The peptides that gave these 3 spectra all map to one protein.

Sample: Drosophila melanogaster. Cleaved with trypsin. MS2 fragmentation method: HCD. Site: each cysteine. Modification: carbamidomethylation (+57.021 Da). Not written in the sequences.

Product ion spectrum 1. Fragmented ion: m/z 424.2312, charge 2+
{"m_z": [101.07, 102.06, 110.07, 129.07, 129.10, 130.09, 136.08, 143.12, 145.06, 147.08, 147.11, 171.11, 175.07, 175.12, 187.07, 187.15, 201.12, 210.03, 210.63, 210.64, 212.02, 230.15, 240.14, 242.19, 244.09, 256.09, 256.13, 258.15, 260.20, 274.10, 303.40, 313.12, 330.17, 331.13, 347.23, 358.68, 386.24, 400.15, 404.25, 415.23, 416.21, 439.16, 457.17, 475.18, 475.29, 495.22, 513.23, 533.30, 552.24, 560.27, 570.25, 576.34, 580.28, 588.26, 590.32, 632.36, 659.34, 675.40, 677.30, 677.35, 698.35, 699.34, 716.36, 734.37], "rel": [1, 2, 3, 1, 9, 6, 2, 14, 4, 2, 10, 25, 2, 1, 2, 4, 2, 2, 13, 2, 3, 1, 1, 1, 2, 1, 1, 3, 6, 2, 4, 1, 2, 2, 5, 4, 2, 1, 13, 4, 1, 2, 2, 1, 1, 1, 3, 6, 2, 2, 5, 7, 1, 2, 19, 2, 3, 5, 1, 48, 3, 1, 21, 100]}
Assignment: LGSGEGSLK, probability 99%
Explained peaks: 102.06 -> imm E | 129.10 -> y1-18 | 130.09 -> y1-17 | 143.12 -> a2 | 145.06 -> internal GS | 147.11 -> y1 | 171.11 -> b2 | 187.07 -> internal GE | 201.12 -> internal SL | 230.15 -> a3 | 240.14 -> b3-18 | 242.19 -> y2-18 | 244.09 -> internal GEG | 256.09 -> internal SGE-18 | 258.15 -> b3 | 260.20 -> y2 | 274.10 -> internal SGE | 330.17 -> y7-18^2 | 331.13 -> internal GSGE | 347.23 -> y3 | 358.68 -> y8-18^2 | 386.24 -> y4-18 | 404.25 -> y4 | 415.23 -> parent-18^2 | 533.30 -> y5 | 560.27 -> a7 | 570.25 -> b7-18 | 588.26 -> b7 | 590.32 -> y6 | 659.34 -> y7-18 | 677.35 -> y7 | 716.36 -> y8-18 | 734.37 -> y8

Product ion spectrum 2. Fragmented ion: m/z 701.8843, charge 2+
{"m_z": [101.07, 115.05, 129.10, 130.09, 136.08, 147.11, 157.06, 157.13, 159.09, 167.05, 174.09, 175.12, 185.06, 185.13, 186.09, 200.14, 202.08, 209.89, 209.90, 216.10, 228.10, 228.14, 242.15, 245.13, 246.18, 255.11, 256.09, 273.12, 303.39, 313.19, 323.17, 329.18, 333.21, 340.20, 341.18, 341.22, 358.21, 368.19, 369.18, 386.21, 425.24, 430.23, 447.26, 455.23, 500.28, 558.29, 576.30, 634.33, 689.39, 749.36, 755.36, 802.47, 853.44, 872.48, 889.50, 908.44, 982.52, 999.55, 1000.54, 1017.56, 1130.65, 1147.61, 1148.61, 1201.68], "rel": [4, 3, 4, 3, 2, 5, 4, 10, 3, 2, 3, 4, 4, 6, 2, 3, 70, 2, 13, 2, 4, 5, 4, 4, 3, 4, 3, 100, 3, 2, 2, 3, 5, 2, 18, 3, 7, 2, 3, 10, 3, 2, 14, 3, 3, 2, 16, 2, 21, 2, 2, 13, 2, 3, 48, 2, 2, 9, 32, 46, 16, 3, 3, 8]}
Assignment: SNAIQSLLENSVK, probability 99%
Explained peaks: 101.07 -> imm Q | 129.10 -> y1-18 | 130.09 -> y1-17 | 147.11 -> y1 | 157.13 -> internal AI-28 | 174.09 -> a2 | 185.06 -> b2-17 | 185.13 -> internal AI | 186.09 -> internal NA | 202.08 -> b2 | 216.10 -> internal QS | 242.15 -> internal IQ | 245.13 -> a3 | 246.18 -> y2 | 255.11 -> b3-18 | 256.09 -> b3-17 | 273.12 -> b3 | 313.19 -> internal AIQ | 329.18 -> internal IQS | 333.21 -> y3 | 358.21 -> a4 | 368.19 -> b4-18 | 369.18 -> b4-17 | 386.21 -> b4 | 430.23 -> y4-17 | 447.26 -> y4 | 500.28 -> y9-18^2 | 558.29 -> y5-18 | 576.30 -> y5 | 689.39 -> y6 | 802.47 -> y7 | 872.48 -> y8-17 | 889.50 -> y8 | 999.55 -> y9-18 | 1000.54 -> y9-17 | 1017.56 -> y9 | 1130.65 -> y10 | 1201.68 -> y11

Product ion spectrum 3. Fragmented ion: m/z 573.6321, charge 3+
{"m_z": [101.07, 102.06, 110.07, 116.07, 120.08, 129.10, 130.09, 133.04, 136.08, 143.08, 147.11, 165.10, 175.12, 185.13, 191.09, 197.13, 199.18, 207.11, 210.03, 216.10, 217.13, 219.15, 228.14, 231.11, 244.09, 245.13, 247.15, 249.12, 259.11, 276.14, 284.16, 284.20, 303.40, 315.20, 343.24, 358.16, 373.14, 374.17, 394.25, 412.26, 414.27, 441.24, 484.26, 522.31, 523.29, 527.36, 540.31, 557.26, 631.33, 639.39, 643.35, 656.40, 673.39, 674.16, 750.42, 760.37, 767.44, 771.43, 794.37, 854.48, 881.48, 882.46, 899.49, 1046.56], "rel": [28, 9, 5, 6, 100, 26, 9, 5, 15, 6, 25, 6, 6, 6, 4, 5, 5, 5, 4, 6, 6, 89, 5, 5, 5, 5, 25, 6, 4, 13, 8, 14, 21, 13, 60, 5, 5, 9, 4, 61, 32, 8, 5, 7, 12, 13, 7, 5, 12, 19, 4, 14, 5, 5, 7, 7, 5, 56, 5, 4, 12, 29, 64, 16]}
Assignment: EFKPFESSQVQPPAK, probability 99%
Explained peaks: 101.07 -> imm Q | 102.06 -> a1 | 120.08 -> imm F | 129.10 -> y1-18 | 130.09 -> y1-17 | 147.11 -> y1 | 249.12 -> a2 | 259.11 -> b2-18 | 315.20 -> y3 | 374.17 -> internal PFE | 394.25 -> y4-18 | 412.26 -> y4 | 484.26 -> b4-18 | 523.29 -> y5-17 | 540.31 -> y5 | 631.33 -> b5-18 | 639.39 -> y6 | 750.42 -> y7-17 | 760.37 -> b6-18 | 767.44 -> y7 | 854.48 -> y8

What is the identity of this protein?
LD24471p (LD24471, O77477).

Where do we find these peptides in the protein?
EFKPFESSQVQPPAK (163-177), LGSGEGSLK (212-220), SNAIQSLLENSVK (288-300).

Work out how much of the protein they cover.
In residues: 37 of 406, or 9%.